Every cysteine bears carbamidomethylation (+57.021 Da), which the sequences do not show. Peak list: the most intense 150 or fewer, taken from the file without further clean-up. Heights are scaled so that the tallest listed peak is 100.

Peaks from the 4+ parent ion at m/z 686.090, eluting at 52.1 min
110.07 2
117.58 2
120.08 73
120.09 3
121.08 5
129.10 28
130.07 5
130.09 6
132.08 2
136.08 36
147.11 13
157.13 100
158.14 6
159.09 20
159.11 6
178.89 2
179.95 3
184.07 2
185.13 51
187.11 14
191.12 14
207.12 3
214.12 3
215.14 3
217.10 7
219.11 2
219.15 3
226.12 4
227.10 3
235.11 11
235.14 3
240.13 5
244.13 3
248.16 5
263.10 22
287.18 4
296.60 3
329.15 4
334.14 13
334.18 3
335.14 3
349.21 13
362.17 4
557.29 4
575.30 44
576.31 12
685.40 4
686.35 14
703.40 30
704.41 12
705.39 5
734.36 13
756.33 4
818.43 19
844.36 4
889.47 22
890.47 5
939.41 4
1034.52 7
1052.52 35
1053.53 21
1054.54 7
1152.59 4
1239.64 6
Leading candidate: LAFDVN(+0.98)DEKNWGLSVYADKPETTK (about even, 45%); else LAFDVNDEKN(+0.98)WGLSVYADKPETTK (about even, 40%)
The doubt is over which residue is modified.
Protein: Alpha-1-acid glycoprotein 1 (ORM1, P02763)
Taxon: Homo sapiens
Precursor neutral mass: 2740.331 Da
Fragment matches for the leading candidate: y1 (147.11), y2 (248.16), y3 (349.21), y5 (575.30), y6 (703.40), y7 (818.43), y8 (889.47), y9 (1052.52), b2 (185.13), y1-18 (129.10), y1-17 (130.09), y5-18 (557.29), y9-18 (1034.52), a2 (157.13), int SV-28 (159.11), int SV (187.11), int AF-28 (191.12), int YA-28 (207.12), int AF (219.11), int PE (227.10), int YA (235.11), int DK (244.13), int FD (263.10), int AFD (334.14), int VYA (334.18), int FDV (362.17), immonium F (120.08), immonium Y (136.08), immonium W (159.09), immonium F+i (121.08), a2+i (158.14), int AFD+i (335.14), y5+i (576.31), y6+i (704.41), y8+i (890.47), y9+i (1053.53)

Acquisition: This sample is of Homo sapiens origin. Dissociation method: HCD.